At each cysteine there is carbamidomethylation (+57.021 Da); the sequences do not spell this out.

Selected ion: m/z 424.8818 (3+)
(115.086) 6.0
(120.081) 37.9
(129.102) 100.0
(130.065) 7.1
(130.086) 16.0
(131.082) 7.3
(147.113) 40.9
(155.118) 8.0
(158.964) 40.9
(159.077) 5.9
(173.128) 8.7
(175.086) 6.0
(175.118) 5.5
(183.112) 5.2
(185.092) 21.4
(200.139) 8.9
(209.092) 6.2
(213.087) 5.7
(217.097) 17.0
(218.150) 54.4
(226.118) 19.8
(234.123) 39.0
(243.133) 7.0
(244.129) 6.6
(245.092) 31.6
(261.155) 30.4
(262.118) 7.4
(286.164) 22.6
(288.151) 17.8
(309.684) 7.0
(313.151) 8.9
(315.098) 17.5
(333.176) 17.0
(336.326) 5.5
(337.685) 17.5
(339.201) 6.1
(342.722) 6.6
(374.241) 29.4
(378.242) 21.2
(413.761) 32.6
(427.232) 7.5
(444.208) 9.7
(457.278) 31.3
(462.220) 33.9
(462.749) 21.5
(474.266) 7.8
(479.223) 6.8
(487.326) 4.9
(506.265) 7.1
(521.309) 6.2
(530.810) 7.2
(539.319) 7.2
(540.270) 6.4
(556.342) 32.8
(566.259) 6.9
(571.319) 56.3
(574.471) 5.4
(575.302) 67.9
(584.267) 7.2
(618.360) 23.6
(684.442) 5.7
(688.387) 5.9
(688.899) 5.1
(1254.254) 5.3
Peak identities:
  147.11 y1
  261.16 y2
  131.08 y2(2+)
  374.24 y3
  487.33 y4
  427.23 y7(2+)
  462.75 y8(2+)
  506.27 y9(2+)
  262.12 b2
  129.10 y1-H2O
  130.09 y1-NH3
  244.13 y2-NH3
  556.34 y5-H3PO4
  684.44 y6-H3PO4
  342.72 y6-H3PO4(2+)
  378.24 y7-H3PO4(2+)
  413.76 y8-H3PO4(2+)
  457.28 y9-H3PO4(2+)
  530.81 y10-H3PO4(2+)
  245.09 b2-NH3
  234.12 a2
  120.08 Imm-F
Proposed sequence: NFSAAKS(ph)LLNK
Confidence: 99%
Other contenders: none close
Theoretical neutral mass: 1271.6275 Da
Explained intensity: 46%
Bonds covered: 7 of 10

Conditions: Recorded for this sample: run type: standard; material: synthetic phosphopeptide library; library pool: 1. These are synthetic peptides, not a digest.